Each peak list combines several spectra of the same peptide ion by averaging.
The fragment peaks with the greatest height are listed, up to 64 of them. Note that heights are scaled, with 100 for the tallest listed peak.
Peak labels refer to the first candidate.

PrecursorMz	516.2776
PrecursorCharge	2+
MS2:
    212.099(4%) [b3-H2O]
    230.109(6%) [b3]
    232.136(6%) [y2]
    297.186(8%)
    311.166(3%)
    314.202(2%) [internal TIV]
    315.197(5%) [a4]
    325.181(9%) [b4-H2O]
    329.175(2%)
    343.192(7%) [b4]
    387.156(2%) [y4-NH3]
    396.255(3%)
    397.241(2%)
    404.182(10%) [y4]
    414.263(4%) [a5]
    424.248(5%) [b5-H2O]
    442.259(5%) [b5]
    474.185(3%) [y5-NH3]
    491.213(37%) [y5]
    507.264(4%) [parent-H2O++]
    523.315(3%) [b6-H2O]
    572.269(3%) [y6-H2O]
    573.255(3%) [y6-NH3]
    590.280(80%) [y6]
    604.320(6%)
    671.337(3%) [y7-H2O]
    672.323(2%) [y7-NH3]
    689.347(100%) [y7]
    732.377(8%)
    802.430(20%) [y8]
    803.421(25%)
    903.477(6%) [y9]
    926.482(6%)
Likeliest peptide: GATIVVSGDGR [99%]
Formula: C42H74N14O16 | Monoisotopic mass: 1030.5407 Da | Matched intensity: 84% | Order not fixed by the main ion series: G1-A2, G8-D9, G10-R11

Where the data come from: The sample was sourced from Zea mays. Fragmentation: CID.